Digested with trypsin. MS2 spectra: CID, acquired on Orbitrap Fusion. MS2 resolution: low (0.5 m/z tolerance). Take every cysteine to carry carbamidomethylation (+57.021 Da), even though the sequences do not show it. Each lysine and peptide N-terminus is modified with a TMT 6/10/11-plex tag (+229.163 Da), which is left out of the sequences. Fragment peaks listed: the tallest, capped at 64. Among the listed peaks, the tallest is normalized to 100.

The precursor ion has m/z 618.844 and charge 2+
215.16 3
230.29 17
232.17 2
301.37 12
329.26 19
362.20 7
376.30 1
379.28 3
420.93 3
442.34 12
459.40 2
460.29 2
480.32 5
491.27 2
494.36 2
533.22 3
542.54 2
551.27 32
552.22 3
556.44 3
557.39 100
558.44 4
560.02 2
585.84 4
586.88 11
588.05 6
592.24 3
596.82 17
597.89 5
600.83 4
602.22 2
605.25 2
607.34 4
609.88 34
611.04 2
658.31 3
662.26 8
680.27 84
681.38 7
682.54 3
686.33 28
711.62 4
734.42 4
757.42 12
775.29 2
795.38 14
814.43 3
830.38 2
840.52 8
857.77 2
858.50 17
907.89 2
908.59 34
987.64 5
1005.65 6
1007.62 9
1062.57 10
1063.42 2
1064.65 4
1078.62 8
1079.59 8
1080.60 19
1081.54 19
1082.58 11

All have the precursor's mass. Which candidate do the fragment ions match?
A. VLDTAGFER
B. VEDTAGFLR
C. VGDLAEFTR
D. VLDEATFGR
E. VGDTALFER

D

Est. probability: 99%
Assignments:
215.16 y2-17
232.17 y2
301.37 a1
329.26 b1
362.20 y3-17
379.28 y3
442.34 b2
480.32 y4
533.22 y5-18
551.27 y5
552.22 y5 isotope
557.39 b3
558.44 b3 isotope
609.88 precursor-18^2
662.26 y6-18
680.27 y6
681.38 y6 isotope
686.33 b4
757.42 b5
795.38 y7
840.52 b6-18
858.50 b6
908.59 y8
987.64 b7-18
1005.65 b7
1062.57 b8
1063.42 b8 isotope